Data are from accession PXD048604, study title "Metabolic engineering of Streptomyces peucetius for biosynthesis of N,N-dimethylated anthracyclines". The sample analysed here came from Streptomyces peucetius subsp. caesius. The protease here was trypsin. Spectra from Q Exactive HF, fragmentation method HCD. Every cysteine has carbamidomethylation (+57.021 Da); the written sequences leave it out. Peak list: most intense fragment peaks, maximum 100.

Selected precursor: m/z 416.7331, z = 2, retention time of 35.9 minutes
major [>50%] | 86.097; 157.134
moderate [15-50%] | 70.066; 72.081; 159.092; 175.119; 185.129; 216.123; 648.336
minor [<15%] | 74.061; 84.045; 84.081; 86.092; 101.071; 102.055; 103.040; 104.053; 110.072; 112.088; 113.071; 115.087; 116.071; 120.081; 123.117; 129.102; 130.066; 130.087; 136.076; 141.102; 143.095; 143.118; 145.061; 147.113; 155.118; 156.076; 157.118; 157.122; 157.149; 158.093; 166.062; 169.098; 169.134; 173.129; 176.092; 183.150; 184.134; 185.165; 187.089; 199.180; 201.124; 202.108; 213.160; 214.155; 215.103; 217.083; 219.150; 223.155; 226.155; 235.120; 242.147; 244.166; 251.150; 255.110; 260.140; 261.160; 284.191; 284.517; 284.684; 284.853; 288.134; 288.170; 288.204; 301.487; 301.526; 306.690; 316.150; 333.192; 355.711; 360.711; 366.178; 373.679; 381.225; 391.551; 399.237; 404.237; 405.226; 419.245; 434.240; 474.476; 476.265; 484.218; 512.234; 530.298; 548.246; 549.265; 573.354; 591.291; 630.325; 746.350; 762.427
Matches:
- ALVDTWK (0.99)
Modified residues: none | Monoisotopic mass: 831.4491 Da | Error: +3.1 ppm | Matched intensity: 59% | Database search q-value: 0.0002 | Precursor neutral mass: 831.452 Da
Fragment matches:
147.113  y1
333.192  y2
434.240  y3
549.265  y4
648.336  y5
185.129  b2
129.102  y1-H2O
130.087  y1-NH3
630.325  y5-H2O
157.134  a2
185.165  internal LV-CO
213.160  internal LV
215.103  internal VD
217.083  internal DT
260.140  internal TW-CO
288.134  internal TW
316.150  internal VDT
72.081  immonium V
74.061  immonium T
84.081  immonium K-NH3
86.097  immonium L/I
159.092  immonium W